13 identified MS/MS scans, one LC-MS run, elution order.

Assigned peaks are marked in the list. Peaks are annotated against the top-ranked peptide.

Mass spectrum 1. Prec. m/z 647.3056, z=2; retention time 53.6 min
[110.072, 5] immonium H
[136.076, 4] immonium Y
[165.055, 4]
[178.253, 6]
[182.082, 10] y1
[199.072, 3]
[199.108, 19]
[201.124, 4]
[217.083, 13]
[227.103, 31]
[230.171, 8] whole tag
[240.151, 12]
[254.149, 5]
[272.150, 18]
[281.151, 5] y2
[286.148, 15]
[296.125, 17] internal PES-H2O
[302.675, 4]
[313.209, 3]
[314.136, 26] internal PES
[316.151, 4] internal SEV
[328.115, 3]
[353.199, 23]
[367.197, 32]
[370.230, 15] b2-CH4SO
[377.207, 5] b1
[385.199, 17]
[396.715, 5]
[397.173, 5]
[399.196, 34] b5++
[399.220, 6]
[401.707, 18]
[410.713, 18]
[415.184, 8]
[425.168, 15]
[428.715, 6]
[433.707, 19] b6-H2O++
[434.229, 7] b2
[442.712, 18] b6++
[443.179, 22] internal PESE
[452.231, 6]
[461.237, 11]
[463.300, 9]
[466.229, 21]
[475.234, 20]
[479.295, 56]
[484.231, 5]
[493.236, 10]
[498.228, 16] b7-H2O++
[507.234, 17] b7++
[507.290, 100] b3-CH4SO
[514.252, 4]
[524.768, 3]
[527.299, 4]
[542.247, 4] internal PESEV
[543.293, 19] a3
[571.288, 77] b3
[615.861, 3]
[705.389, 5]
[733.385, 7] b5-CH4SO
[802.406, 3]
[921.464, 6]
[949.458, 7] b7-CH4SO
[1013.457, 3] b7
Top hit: [+229.1629]-M[+15.9949]GHPESEVY 0.99
Calculated monoisotopic mass: 1292.5910 Da; Precursor mass error: +4.4 ppm; Organism: Desulfitobacterium hafniense

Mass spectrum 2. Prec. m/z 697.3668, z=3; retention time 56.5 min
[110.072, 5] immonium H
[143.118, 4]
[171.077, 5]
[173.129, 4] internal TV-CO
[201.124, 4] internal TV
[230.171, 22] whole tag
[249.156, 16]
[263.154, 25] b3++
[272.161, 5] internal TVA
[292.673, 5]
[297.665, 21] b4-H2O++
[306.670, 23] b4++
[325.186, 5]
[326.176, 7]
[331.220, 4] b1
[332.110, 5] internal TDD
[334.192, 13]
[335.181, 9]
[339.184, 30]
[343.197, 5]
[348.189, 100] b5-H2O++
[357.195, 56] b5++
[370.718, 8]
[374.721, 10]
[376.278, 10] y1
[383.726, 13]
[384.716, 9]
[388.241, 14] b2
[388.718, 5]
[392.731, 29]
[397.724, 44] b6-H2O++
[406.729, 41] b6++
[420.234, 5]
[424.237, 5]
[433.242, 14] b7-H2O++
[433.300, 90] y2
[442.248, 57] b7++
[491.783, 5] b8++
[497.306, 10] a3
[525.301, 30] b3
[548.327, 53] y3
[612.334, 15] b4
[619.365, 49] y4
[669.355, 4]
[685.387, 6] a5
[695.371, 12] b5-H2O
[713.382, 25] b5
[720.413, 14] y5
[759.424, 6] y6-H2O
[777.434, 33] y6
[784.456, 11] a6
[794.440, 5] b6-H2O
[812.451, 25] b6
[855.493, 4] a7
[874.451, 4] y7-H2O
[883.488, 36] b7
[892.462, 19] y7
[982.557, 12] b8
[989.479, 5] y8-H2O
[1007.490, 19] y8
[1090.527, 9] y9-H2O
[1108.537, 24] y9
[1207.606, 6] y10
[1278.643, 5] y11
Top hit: [+229.1629]-TGHSTVAVTDDGTAN[+0.9840]GK[+229.1629] 0.99
Calculated monoisotopic mass: 2089.0693 Da; Precursor mass error: +4.4 ppm; Organism: Desulfitobacterium hafniense

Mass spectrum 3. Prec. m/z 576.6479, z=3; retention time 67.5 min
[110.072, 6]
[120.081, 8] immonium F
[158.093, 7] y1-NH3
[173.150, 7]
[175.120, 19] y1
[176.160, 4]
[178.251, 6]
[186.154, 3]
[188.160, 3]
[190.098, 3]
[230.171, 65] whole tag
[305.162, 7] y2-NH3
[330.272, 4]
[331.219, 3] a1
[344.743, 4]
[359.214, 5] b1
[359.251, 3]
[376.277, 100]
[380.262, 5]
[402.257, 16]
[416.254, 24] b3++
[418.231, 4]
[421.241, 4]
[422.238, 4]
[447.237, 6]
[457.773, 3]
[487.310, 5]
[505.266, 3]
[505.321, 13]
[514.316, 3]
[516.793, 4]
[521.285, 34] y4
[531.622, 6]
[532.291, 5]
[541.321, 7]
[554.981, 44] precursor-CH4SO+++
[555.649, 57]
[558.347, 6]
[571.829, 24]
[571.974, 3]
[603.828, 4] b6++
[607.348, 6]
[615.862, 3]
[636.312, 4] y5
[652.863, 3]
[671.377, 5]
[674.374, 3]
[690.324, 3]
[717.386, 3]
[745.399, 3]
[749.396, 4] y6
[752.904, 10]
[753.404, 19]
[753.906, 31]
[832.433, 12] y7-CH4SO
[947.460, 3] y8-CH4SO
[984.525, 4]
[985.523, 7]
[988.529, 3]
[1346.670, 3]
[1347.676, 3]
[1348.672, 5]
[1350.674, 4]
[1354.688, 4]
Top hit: [+229.1629]-EK[+229.1629]DM[+15.9949]LDAQFR via the M+1 peak 0.99
Calculated monoisotopic mass: 1725.9126 Da; Organism: Desulfitobacterium hafniense

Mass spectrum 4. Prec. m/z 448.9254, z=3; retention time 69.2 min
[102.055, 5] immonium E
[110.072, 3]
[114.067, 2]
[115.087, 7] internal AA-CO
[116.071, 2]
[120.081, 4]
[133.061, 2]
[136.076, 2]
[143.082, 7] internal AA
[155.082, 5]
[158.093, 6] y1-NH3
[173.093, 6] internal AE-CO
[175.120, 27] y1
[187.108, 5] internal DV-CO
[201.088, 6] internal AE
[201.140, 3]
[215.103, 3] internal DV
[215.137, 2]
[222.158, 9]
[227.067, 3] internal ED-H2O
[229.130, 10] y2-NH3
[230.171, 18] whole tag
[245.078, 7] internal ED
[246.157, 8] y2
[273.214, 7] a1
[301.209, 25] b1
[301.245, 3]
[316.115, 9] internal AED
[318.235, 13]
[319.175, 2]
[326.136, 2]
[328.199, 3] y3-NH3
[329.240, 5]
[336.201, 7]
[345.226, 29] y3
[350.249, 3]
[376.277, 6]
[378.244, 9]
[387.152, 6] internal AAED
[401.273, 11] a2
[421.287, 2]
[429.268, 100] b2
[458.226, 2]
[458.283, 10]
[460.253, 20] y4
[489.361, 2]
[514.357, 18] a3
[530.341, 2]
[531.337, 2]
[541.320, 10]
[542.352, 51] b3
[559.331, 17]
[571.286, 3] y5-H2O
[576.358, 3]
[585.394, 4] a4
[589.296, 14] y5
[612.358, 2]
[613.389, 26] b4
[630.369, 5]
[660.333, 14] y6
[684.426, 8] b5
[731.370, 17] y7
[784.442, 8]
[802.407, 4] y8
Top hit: [+229.1629]-AQLAAAEDVAR via the M+1 peak 0.99
Calculated monoisotopic mass: 1342.7408 Da; Organism: Desulfitobacterium hafniense

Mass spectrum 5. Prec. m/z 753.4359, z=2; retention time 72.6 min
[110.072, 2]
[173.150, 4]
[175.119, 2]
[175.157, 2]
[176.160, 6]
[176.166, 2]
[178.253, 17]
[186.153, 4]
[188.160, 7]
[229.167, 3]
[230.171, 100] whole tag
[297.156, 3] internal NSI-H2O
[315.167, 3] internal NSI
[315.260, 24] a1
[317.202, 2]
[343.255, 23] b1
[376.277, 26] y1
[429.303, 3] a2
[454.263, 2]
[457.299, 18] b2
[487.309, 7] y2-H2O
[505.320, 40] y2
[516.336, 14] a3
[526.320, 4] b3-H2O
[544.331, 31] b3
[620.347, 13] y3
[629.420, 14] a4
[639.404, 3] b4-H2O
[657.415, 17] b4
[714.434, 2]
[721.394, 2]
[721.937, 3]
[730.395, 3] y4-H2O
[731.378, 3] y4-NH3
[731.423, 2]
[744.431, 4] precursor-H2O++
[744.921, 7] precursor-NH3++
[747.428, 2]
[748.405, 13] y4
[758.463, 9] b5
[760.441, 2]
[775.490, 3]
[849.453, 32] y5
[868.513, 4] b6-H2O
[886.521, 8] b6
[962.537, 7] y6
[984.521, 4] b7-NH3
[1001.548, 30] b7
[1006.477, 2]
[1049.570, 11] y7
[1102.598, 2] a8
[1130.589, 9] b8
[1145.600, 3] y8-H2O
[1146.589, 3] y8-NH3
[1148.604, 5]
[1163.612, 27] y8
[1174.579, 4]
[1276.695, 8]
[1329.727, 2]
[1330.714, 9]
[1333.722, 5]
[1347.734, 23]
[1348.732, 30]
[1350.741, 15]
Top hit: [+229.1629]-INSITQDEK[+229.1629] 0.99
Calculated monoisotopic mass: 1504.8503 Da; Precursor mass error: +4.6 ppm; Organism: Desulfitobacterium hafniense

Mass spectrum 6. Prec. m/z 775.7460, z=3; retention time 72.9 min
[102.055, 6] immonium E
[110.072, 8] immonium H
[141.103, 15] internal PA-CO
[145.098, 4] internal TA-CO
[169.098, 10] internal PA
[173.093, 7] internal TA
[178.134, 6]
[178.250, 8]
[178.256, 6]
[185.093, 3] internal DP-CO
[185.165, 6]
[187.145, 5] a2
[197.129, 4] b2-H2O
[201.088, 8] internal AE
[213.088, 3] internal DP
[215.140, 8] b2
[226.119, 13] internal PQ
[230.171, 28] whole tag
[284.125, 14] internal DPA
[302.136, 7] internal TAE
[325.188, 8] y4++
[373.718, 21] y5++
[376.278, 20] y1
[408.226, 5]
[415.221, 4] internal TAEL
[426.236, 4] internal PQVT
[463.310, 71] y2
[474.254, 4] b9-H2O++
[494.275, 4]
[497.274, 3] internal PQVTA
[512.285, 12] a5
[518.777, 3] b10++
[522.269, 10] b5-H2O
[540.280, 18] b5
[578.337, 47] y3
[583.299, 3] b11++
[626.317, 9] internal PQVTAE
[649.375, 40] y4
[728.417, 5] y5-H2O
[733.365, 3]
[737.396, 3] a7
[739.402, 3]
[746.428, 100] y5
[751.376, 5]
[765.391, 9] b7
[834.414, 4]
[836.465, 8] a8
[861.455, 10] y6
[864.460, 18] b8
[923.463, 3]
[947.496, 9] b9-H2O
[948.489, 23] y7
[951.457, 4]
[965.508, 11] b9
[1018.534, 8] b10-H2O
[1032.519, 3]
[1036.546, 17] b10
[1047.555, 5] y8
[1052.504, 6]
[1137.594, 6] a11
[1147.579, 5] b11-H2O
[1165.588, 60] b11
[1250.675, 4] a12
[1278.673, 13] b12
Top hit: LTTSHPQVTAELVSDPADSK[+229.1629] 0.99
Calculated monoisotopic mass: 2324.2063 Da; Precursor mass error: +4.3 ppm; Organism: Desulfitobacterium hafniense

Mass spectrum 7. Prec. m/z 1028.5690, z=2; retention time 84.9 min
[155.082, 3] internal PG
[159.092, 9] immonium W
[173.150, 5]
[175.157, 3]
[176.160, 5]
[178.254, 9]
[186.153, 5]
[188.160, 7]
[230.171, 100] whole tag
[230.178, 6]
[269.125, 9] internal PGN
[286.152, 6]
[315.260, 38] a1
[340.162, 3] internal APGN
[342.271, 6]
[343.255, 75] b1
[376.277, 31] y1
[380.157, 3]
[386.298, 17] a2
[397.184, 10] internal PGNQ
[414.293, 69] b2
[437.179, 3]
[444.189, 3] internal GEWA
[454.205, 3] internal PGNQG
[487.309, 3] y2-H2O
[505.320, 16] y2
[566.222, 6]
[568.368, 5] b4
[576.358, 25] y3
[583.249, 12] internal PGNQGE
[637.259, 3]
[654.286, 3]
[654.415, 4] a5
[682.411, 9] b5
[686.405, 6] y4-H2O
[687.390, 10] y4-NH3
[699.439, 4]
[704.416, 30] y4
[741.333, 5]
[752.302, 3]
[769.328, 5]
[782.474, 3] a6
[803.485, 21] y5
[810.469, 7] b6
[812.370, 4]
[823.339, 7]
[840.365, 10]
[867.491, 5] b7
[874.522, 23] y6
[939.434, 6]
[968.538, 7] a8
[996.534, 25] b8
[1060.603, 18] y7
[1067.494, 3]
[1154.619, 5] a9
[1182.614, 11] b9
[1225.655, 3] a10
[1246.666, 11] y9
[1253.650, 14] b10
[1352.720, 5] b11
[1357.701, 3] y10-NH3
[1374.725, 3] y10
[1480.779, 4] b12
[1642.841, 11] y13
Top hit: [+229.1629]-LAPGNQGEWAVQAQ[+0.9840]K[+229.1629] 0.99
Calculated monoisotopic mass: 2055.1155 Da; Precursor mass error: +3.9 ppm; Organism: Desulfitobacterium hafniense

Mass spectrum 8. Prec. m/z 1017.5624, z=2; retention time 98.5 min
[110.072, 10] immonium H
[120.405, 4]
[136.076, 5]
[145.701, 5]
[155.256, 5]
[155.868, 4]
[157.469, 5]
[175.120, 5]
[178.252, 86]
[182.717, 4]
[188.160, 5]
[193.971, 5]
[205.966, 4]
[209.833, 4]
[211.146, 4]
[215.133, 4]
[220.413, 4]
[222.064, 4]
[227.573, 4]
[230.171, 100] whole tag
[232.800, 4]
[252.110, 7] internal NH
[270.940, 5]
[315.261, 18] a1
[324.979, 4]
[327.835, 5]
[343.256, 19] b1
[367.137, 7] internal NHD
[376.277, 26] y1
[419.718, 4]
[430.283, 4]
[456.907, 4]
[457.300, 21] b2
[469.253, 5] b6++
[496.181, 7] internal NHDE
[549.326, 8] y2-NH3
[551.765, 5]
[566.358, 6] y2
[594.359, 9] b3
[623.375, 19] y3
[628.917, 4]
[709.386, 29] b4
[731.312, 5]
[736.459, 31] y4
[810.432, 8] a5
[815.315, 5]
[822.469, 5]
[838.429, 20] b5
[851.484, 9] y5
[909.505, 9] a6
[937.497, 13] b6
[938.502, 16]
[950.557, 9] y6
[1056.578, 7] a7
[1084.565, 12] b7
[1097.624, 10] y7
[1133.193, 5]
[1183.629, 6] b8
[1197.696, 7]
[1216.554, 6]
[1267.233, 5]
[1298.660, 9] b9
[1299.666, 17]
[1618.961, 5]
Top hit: [+229.1629]-INHDEVFVDLGW[+3.9949]K[+229.1629] 0.90
Calculated monoisotopic mass: 2033.0988 Da; Precursor mass error: +5.6 ppm; Organism: Desulfitobacterium hafniense

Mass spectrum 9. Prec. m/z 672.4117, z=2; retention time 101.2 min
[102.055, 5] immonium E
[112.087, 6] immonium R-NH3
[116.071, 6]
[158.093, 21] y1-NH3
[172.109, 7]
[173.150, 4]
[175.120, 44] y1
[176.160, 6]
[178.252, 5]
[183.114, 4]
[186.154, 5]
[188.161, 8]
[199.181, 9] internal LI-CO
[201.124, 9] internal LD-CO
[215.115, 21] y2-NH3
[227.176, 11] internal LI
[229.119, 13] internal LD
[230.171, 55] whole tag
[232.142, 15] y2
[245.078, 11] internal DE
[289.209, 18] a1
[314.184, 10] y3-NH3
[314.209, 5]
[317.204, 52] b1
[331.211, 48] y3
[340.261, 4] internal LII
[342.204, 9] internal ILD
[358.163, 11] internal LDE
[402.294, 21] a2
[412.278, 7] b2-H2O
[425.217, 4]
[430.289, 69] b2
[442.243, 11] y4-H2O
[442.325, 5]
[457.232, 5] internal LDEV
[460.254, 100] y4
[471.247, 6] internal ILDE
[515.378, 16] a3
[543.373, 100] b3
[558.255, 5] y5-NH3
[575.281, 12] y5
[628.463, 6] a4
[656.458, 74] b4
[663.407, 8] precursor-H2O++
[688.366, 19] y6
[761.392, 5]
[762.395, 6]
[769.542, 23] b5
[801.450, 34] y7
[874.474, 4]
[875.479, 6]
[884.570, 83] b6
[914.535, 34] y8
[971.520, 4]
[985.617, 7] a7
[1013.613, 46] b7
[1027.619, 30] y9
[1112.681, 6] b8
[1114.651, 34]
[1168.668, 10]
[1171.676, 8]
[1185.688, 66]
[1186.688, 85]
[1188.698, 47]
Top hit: [+229.1629]-SLIILDEVGR 0.99
Calculated monoisotopic mass: 1342.8023 Da; Precursor mass error: +4.9 ppm; Organism: Desulfitobacterium hafniense

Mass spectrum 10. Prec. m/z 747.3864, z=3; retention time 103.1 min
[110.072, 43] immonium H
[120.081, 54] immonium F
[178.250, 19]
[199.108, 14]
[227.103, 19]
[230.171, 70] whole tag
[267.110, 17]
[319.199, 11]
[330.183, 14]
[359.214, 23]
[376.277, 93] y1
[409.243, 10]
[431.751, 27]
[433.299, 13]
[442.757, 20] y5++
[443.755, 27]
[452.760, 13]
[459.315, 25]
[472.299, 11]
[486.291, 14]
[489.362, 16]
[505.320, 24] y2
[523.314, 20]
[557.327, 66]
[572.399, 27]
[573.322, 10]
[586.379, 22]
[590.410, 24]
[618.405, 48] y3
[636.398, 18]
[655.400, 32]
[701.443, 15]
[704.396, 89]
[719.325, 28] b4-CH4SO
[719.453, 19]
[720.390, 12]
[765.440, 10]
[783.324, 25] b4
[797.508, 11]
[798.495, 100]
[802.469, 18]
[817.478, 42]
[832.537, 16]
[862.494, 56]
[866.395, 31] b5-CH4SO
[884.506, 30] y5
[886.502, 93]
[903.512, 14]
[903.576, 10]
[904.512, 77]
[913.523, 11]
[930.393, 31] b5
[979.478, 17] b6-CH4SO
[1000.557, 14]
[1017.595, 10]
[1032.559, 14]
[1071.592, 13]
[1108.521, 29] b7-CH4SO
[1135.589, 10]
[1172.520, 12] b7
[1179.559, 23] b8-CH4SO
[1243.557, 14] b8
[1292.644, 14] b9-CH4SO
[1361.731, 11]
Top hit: [+229.1629]-M[+31.9898]NM[+15.9949]EFIEALHELEK[+229.1629] 0.90
Calculated monoisotopic mass: 2239.1270 Da; Precursor mass error: +4.6 ppm; Organism: Desulfitobacterium hafniense

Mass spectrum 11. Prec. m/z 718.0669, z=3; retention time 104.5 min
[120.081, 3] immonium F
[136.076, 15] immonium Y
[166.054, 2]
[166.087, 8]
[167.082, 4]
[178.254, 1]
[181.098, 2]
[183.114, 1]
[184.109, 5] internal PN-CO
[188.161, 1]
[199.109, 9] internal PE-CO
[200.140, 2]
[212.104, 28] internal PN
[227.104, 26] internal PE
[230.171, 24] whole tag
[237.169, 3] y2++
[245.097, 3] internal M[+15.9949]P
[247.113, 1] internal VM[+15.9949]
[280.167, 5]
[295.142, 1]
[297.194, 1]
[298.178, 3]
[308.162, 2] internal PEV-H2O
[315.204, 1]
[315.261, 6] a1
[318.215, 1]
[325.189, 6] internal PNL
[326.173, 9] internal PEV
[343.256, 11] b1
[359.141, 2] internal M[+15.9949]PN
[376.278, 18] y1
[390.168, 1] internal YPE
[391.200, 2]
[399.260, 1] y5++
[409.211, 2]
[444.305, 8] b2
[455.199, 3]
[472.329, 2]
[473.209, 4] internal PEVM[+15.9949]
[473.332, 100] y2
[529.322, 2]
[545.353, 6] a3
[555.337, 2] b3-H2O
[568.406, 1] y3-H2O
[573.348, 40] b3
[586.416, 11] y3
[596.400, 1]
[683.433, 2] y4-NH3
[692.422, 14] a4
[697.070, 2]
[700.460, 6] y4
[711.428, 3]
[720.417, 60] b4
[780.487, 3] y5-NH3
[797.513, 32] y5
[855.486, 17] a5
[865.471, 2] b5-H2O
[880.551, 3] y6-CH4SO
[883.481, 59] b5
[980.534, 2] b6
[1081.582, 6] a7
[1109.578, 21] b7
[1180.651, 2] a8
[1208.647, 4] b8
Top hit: [+229.1629]-ITEFYPEVM[+15.9949]PNLPK[+229.1629] 0.99
Calculated monoisotopic mass: 2151.1692 Da; Precursor mass error: +4.5 ppm; Organism: Desulfitobacterium hafniense

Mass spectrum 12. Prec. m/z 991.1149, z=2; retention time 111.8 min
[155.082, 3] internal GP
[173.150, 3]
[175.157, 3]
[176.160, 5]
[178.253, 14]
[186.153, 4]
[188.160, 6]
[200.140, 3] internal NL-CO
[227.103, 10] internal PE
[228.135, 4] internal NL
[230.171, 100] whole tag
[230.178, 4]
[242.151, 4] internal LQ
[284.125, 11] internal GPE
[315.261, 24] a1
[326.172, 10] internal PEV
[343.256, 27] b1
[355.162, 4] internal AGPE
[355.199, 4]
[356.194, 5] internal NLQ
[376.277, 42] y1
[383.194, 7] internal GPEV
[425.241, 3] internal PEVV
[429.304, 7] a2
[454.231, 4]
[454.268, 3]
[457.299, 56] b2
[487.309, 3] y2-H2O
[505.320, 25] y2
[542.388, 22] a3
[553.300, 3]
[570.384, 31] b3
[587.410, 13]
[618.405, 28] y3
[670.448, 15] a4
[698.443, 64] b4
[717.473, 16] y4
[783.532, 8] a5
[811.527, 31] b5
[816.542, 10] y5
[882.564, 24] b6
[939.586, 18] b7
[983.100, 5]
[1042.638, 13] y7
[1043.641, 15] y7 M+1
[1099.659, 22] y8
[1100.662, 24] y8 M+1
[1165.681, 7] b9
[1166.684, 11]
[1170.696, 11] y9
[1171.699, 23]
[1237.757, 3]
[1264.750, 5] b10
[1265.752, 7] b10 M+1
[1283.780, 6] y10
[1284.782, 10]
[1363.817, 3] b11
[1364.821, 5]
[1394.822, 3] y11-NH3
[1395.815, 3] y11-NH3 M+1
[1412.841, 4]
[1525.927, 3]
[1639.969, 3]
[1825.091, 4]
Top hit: [+229.1629]-INLQLAGPEVVLEK[+229.1629] 0.99
Calculated monoisotopic mass: 1980.2025 Da; Precursor mass error: +6.4 ppm; Organism: Desulfitobacterium hafniense

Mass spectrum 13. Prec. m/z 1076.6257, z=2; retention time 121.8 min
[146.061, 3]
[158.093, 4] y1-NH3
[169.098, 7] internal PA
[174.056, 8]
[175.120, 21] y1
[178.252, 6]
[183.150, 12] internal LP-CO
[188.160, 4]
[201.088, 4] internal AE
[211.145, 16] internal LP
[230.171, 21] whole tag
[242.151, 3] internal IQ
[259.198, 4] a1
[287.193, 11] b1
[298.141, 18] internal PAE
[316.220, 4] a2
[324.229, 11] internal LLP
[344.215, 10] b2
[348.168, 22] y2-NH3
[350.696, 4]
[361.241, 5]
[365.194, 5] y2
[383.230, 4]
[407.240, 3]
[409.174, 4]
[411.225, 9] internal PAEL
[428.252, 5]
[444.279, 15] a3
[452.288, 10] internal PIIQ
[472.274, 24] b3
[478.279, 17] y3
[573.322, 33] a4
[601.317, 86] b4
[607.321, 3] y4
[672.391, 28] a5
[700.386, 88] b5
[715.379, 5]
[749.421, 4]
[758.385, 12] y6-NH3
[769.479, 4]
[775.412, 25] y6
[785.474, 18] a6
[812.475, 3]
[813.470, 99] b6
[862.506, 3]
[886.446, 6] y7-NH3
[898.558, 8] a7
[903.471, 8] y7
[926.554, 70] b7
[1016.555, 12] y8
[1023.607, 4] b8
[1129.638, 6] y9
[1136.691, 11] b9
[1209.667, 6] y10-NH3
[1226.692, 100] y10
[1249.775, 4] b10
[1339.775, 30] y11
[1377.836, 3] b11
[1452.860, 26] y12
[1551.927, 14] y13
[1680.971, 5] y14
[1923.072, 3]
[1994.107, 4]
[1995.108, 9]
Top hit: [+229.1629]-GGQEVLLPIIQPAELW[+3.9949]R 0.90
Calculated monoisotopic mass: 2151.2255 Da; Precursor mass error: +5.3 ppm; Organism: Desulfitobacterium hafniense

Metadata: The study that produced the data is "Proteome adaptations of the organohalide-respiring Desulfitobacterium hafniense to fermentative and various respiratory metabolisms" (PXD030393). Sample: Desulfitobacterium hafniense DCB-2. Sample details: strain: DCB-2; material: cells; extract: OFF-Gel peptide fraction; fraction: 02. Digest: trypsin. Which instrument and fragmentation? Orbitrap Fusion Lumos and HCD.